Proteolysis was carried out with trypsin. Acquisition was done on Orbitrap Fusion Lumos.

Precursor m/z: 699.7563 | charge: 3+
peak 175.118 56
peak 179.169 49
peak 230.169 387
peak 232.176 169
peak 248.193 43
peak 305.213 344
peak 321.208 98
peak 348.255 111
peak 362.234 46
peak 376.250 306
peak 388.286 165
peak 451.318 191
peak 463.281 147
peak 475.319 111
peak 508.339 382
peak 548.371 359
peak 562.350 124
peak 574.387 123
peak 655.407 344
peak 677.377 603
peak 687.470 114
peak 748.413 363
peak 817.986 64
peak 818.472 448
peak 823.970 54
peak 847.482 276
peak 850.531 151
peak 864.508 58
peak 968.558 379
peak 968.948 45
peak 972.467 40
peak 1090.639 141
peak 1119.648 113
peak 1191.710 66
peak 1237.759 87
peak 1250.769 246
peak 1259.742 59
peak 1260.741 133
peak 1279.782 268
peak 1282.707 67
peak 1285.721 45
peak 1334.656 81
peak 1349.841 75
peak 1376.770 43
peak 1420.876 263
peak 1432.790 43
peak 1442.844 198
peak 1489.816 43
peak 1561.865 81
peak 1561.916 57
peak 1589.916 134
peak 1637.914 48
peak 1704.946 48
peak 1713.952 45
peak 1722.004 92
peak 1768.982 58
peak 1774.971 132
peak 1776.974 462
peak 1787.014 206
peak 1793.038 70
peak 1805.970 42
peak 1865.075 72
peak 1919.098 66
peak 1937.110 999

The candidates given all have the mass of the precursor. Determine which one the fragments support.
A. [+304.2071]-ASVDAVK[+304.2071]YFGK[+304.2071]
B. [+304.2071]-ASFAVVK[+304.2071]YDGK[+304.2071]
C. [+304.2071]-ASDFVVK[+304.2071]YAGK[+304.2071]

Option A. Ion matches (b and y): 19 for A, 8 for B and 8 for C.

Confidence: 0.99
Peak annotations: y(1) +K[+304.2071] = 451.318, y(2) +G = 508.339, y(3) +F = 655.407, y(4) +Y = 818.472, y(5) +K[+304.2071] = 1250.769, y(6) +V = 1349.841, y(7) +A = 1420.876, y(9)++ +VD = 817.986, y(10) +S = 1722.004, b(1) +[+304.2071]-A = 376.250, b(2) +S = 463.281, b(3) +V = 562.350, b(4) +D = 677.377, b(5) +A = 748.413, b(6) +V = 847.482, b(7) +K[+304.2071] = 1279.782, b(8) +Y = 1442.844, b(9) +F = 1589.916, b(10)++ +G = 823.970, a(1) = 348.255, a(9) = 1561.916, cleaved tag = 305.213